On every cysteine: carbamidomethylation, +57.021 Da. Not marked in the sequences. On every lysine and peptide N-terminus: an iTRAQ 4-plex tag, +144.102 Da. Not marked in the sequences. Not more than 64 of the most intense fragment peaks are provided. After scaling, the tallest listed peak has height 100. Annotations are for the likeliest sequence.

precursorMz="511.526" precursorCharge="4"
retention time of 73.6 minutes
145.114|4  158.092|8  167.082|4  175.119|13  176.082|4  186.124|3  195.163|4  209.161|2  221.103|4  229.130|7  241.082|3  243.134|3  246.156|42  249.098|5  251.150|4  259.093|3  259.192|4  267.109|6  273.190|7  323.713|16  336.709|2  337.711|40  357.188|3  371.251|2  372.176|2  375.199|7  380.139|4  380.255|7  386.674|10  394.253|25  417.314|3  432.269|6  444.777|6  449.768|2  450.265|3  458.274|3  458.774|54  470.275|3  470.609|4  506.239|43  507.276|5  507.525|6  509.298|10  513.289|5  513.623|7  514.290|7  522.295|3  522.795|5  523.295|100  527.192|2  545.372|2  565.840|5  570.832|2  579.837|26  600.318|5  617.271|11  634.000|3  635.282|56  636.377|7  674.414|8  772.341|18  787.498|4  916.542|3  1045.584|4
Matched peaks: b6++ 523.295, y5 635.282, b5++ 458.774, y4 506.239, y2 246.156, b3++ 337.711, b7++ 579.837, b4++ 394.253, y6 772.341, y1 175.119, y5-H2O 617.271, y6++ 386.674, y1-NH3 158.092, b3 674.414, b10+++ isotope 513.623, b8++ 636.377, b6-H2O++ 514.290, b2++ 273.190, y3 375.199, y2-NH3 229.130, int. HE 267.109, precursor-NH3++++ isotope 507.525, precursor-NH3++++ 507.276, b10+++ 513.289, int. HE-H2O 249.098, b9+++ isotope 470.609, b6 1045.584, b4 787.498, int. LH 251.150, b9+++ 470.275, int. EE-H2O 241.082, b1 417.314, int. EL 243.134, b5 916.542, y3-H2O 357.188, b5-NH3++ 450.265, int. EE 259.093, b1++ 209.161, b2 545.372, int. ELE 372.176, b5-H2O++ 449.768, int. HEME 527.192, b7-H2O++ 570.832
First choice: KQELEEILHEMEAR
ID confidence: confident
Runners-up: none
Modified residues: only the fixed ones; Calculated monoisotopic mass: 2042.0710 Da; Cleavages seen: 13 of 13; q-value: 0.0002; Protein match: Myosin-11 (MYH11, P35749); Position in protein: 917-930; Organism: Homo sapiens; Measured neutral mass: 2042.075 Da; Residues whose order the peaks leave open: none

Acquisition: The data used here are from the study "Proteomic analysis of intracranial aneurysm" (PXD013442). Source species: Homo sapiens. Recorded for this sample: material: brain vessel tissue; groups in itraq mix: control and three intracranial aneurysm subgroups (pooled). The digest was prepared with trypsin. The instrument was LTQ Orbitrap, and the fragmentation method was HCD.